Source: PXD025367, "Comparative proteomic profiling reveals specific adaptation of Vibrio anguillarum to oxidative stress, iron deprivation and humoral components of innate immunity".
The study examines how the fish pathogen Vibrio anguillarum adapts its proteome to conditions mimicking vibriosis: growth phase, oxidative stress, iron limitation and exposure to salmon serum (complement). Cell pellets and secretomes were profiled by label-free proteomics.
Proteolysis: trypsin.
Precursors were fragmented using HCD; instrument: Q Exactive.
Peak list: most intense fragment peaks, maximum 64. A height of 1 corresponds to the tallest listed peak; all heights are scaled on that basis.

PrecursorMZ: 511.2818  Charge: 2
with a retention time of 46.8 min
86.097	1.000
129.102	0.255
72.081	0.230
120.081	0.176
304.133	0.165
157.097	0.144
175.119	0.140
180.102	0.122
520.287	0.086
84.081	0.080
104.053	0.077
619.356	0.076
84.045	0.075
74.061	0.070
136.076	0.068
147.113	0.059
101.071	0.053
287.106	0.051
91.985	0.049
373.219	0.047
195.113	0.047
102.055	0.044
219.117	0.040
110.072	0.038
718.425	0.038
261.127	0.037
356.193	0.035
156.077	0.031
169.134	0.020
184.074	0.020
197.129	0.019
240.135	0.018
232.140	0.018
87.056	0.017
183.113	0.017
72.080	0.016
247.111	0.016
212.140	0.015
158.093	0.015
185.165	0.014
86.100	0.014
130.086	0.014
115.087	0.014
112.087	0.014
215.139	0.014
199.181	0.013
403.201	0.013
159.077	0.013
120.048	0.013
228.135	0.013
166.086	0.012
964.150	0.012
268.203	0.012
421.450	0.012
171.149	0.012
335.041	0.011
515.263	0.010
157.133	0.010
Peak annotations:
m/z 72.08: V immonium
m/z 74.06: T immonium
m/z 86.10: L/I immonium
m/z 104.05: M immonium
m/z 112.09: R-NH3 immonium
m/z 120.08: F immonium
m/z 129.10: a1
m/z 157.10: b1
m/z 158.09: y1-NH3
m/z 175.12: y1
m/z 219.12: int. M[Oxidation]V-CO
m/z 240.14: b2-CH4SO
m/z 247.11: int. M[Oxidation]V
m/z 304.13: b2
m/z 356.19: y3-NH3
m/z 373.22: y3
m/z 403.20: b3
m/z 520.29: y4
m/z 619.36: y5
m/z 718.43: y6
Candidate peptides: {"[Carbamyl]-LM[Oxidation]VVFPTR": "high, 90%"}
Modified residues: carbamylation on the N-terminus and oxidation on M2
Calculated monoisotopic mass: 1020.5426 Da
Share of listed intensity explained: 71%
Backbone bonds with an ion: 6 of 7
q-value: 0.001
Order not shown by the fragments: P6-T7